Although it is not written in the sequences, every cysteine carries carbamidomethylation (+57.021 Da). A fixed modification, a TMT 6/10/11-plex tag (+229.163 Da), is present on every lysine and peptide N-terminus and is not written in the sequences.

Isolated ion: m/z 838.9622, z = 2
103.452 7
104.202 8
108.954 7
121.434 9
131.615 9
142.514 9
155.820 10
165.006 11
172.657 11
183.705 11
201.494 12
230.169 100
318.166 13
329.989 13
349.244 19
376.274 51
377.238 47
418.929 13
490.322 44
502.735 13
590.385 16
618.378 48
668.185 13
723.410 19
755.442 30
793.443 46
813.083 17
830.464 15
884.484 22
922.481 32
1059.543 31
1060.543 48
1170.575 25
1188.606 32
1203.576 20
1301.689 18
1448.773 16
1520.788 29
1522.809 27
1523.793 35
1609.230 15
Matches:
  FIQHEASCVK: 99%
Mods: only the fixed ones | Molecular formula: C69[13C]8H123N17[15N]2O20S | Precursor error: -1.4 ppm | Intensity explained: 53% | Bond coverage: 6 of 9 | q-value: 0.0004 | Protein: Complement C3 (C3, A0ABI8ASK7) | Protein positions: 714-723 | Protein's organism: Felis catus
Peak identities:
- 376.27: y1
- 793.44: y5
- 922.48: y6
- 1059.54: y7
- 377.24: b1
- 490.32: b2
- 618.38: b3
- 755.44: b4
- 884.48: b5
- 1170.58: y8-NH3
- 349.24: a1
- 590.39: a3
- 230.17: cleaved tag

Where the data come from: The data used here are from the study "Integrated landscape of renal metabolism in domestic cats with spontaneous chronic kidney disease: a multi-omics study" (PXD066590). This sample is of Felis catus origin. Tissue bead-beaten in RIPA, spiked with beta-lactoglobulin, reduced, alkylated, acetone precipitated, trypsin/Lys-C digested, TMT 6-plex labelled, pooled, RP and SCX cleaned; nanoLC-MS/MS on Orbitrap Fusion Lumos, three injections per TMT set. Sample conditions: material: kidney cortex. Digestion: trypsin. Mass spectrometer used: Orbitrap Fusion Lumos.